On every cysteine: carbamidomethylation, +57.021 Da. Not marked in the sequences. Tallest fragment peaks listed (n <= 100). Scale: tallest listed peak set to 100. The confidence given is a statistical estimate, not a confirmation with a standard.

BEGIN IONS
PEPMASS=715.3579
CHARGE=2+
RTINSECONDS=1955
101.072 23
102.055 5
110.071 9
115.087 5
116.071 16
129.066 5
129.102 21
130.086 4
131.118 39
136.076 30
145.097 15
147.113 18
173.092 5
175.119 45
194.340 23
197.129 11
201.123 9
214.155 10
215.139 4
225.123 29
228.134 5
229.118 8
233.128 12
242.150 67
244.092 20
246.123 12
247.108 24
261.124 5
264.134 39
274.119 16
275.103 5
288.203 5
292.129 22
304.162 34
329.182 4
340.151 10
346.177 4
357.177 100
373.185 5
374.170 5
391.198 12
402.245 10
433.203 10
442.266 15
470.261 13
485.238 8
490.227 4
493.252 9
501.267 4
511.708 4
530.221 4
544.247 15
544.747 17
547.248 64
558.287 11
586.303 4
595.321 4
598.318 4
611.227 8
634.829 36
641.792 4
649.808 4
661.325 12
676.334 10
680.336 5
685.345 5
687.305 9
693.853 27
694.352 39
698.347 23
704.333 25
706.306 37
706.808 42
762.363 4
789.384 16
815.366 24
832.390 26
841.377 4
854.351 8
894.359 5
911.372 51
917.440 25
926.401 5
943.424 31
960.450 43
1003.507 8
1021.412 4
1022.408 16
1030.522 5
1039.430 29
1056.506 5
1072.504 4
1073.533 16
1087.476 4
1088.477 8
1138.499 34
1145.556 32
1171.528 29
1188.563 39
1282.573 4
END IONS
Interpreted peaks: y1 (175.12), y2 (304.16), y3 (433.20), y4 (490.23), y5 (547.25), y6 (704.33), y7 (832.39), y8 (960.45), y9 (1073.53), y10 (1188.56), b2 (242.15), b3 (357.18), b4 (470.26), b5 (598.32), y5-NH3 (530.22), y6-NH3 (687.31), y7-NH3 (815.37), y8-NH3 (943.42), y9-NH3 (1056.51), y10-NH3 (1171.53), y11-H2O(2+) (649.81), b2-NH3 (225.12), b3-NH3 (340.15), a2 (214.16), a3 (329.18), a4 (442.27), int GGE (244.09), int QDIQ (485.24), immonium Q (101.07), immonium E (102.06)
Assignment: LQDIQQR[+0.9840]GGEER - 0.99
PTMs: citrullination on R7; Formula: C57H96N20O23; Error: +3.9 ppm; Share of listed intensity explained: 42%; Source protein: Hypoxia-inducible factor 1-alpha inhibitor (HIF1AN, Q9NWT6); Protein's organism: Homo sapiens; Stretches of unproven order: L1-Q2

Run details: This sample is of Homo sapiens origin. Sample conditions: material: saliva; clinical group: healthy; fraction: 2. The protease here was trypsin. Ion dissociation was performed by HCD.